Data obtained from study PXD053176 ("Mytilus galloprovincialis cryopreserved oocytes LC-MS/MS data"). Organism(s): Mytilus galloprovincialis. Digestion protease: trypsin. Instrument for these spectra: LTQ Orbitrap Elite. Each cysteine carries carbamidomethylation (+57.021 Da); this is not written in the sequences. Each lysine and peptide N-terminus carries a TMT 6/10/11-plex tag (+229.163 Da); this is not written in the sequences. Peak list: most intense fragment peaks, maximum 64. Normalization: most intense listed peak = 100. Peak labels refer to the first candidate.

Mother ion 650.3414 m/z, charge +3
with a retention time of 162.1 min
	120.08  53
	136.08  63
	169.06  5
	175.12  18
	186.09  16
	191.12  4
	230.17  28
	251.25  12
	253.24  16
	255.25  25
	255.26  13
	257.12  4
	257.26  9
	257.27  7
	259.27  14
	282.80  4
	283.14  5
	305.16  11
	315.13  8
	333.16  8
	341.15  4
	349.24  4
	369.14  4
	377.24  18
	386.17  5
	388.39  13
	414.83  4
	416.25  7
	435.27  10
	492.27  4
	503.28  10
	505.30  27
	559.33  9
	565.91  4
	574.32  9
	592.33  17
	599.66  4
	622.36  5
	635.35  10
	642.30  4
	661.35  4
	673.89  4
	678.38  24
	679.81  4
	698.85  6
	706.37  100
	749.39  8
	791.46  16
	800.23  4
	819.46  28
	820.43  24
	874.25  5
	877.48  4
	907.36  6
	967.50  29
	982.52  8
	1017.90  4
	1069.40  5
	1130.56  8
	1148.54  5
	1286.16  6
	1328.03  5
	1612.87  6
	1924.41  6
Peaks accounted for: 120.08 imm(F) | 136.08 imm(Y) | 175.12 y1 | 186.09 int. AN | 230.17 whole tag | 257.12 int. ANA | 305.16 y2-NH3 | 315.13 int. NAE | 333.16 int. FAN | 349.24 a1 | 377.24 b1 | 386.17 int. ANAE | 435.27 y3 | 505.30 b2 | 574.32 b3-H2O | 592.33 b3 | 635.35 y5 | 678.38 a4 | 706.37 b4 | 749.39 y6 | 791.46 a5 | 819.46 b5 | 820.43 y7 | 967.50 y8 | 982.52 b6 | 1130.56 y9
Assignment: FQSNLYFANAEIFR, near certain, 99%
PTMs: only the fixed ones
Chemical formula: C89[13C]4H134N21[15N]O24
Theoretical neutral mass: 1948.0046 Da
Bonds covered: 11 of 13
Protein match: Solute carrier family 26, member 5 (MGAL_10B073175, A0A8B6BRP8)
Protein's organism: Mytilus galloprovincialis
Measured neutral mass: 1948.002 Da
Order not shown by the fragments: A10-E11, I12-F13